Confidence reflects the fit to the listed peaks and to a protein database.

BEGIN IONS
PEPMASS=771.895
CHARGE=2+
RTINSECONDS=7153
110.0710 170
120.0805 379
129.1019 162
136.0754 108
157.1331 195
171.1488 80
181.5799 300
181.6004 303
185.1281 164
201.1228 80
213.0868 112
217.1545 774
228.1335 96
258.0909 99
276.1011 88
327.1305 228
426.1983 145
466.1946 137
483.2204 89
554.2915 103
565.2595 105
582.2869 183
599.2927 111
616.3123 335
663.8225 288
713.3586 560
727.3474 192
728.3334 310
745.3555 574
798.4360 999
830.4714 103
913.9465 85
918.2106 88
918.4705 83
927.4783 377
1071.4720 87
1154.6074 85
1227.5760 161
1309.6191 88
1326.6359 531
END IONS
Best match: GMSLNLEPDNVGVVV
Chance of being right: 0.99
Protein match: ATP synthase F(1) complex subunit alpha, mitochondrial (ATP5F1A, P25705); Species: Homo sapiens; Termini: one end was not made by the enzyme
Ions assigned:
- 217.1545: y2
- 798.4360: y8
- 927.4783: y9
- 1154.6074: y11
- 276.1011: b3
- 616.3123: b6
- 745.3555: b7
- 1071.4720: b10
- 1227.5760: b12
- 1326.6359: b13
- 258.0909: b3-18
- 727.3474: b7-18
- 728.3334: b7-17
- 1309.6191: b13-17
- 201.1228: internal-SL
- 213.0868: internal-PD
- 228.1335: internal-LN
- 327.1305: internal-PDN
- 426.1983: internal-PDNV
- 483.2204: internal-PDNVG
- 582.2869: internal-PDNVGV

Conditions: Taxonomy: Homo sapiens. Conditions of this sample: material: sural nerve tissue, fresh frozen; extract: RIPA buffer then 8 M urea, Bullet Blender; dose: 10000 µg tissue. Digestion of the proteins employed trypsin. MS2 spectra: HCD, acquired on Orbitrap Eclipse.